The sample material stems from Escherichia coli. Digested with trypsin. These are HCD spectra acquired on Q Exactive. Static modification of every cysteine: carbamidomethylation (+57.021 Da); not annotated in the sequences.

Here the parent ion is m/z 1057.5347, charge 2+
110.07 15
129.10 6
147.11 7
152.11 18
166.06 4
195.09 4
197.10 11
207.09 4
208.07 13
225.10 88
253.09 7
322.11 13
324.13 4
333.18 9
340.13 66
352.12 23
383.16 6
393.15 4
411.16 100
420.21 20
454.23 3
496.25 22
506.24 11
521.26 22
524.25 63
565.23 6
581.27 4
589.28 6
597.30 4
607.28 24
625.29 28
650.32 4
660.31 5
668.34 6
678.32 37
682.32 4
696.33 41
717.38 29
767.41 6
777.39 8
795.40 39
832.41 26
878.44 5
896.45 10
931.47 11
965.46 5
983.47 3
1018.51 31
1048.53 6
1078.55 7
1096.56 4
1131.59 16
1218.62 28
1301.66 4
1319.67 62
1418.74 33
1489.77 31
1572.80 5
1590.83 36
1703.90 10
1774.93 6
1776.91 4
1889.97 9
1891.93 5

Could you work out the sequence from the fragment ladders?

The precursor m/z of 1057.5347 at charge 2+ translates to a neutral mass of 2113.055 Da.

y ladder from the C-terminus, baseline water + proton = 19.018:
y1 147.11: +128.09 = K
y ion 333.18: +186.07 = maybe W, or A + D, or E + G; order not shown
y ion 420.21: +87.03 = S
y ion 521.26: +101.05 = T
y ion 717.38: +196.12 = maybe P + V; order not shown
y ion 832.41: +115.03 = D
y ion 931.47: +99.06 = V
y ion 1018.51: +87.04 = S
y ion 1131.59: +113.08 = L/I
y ion 1218.62: +87.03 = S
y ion 1319.67: +101.05 = T
y ion 1418.74: +99.07 = V
y ion 1489.77: +71.03 = A
y ion 1590.83: +101.06 = T
y ion 1703.90: +113.07 = L/I
y ion 1774.93: +71.03 = A
y ion 1889.97: +115.04 = D
Beyond the last y ion, up to the whole peptide (MH+): 224.09 = maybe H + S; order not shown

Stepping through the b ions from the N-terminus, beginning from a proton (1.007):
b2 225.10: +224.09 = maybe H + S; order not shown
b3 340.13: +115.03 = D
b4 411.16: +71.03 = A
b5 524.25: +113.09 = L/I
b6 625.29: +101.04 = T
b7 696.33: +71.04 = A
b8 795.40: +99.07 = V
b9 896.45: +101.05 = T
b10 983.47: +87.02 = S
b11 1096.56: +113.09 = L/I

What the steps support is <gap 224.09>DALTAVTSLSVD<gap 196.12>TS<gap 186.07>K; they leave the rest open. L stands for leucine or isoleucine, which have the same mass.

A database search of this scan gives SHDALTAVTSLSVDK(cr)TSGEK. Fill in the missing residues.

224.09 Da is SH, whose residues add up to 224.091.
196.12 Da is K(cr), whose residues add up to 196.121.
186.07 Da is GE, whose residues add up to 186.064.
Peptide mass: 2113.054 Da (calculated).

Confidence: high, 99%
Assigned peaks:
| m/z | ion |
|---|---|
| 110.07 | Imm-H |
| 129.10 | y1-H2O |
| 147.11 | y1 |
| 197.10 | a2 |
| 207.09 | b2-H2O |
| 225.10 | b2 |
| 253.09 | internal HD |
| 322.11 | b3-H2O |
| 324.13 | internal HDA |
| 333.18 | y3 |
| 340.13 | b3 |
| 393.15 | b4-H2O |
| 411.16 | b4 |
| 420.21 | y4 |
| 496.25 | a5 |
| 506.24 | b5-H2O |
| 521.26 | y5 |
| 524.25 | b5 |
| 597.30 | a6 |
| 607.28 | b6-H2O |
| 625.29 | b6 |
| 668.34 | a7 |
| 678.32 | b7-H2O |
| 696.33 | b7 |
| 717.38 | y6 |
| 767.41 | a8 |
| 777.39 | b8-H2O |
| 795.40 | b8 |
| 832.41 | y7 |
| 878.44 | b9-H2O |
| 896.45 | b9 |
| 931.47 | y8 |
| 965.46 | b10-H2O |
| 983.47 | b10 |
| 1018.51 | y9 |
| 1048.53 | precursor-H2O^2 |
| 1078.55 | b11-H2O |
| 1096.56 | b11 |
| 1131.59 | y10 |
| 1218.62 | y11 |
| 1301.66 | y12-H2O |
| 1319.67 | y12 |
| 1418.74 | y13 |
| 1489.77 | y14 |
| 1572.80 | y15-H2O |
| 1590.83 | y15 |
| 1703.90 | y16 |
| 1774.93 | y17 |
| 1889.97 | y18 |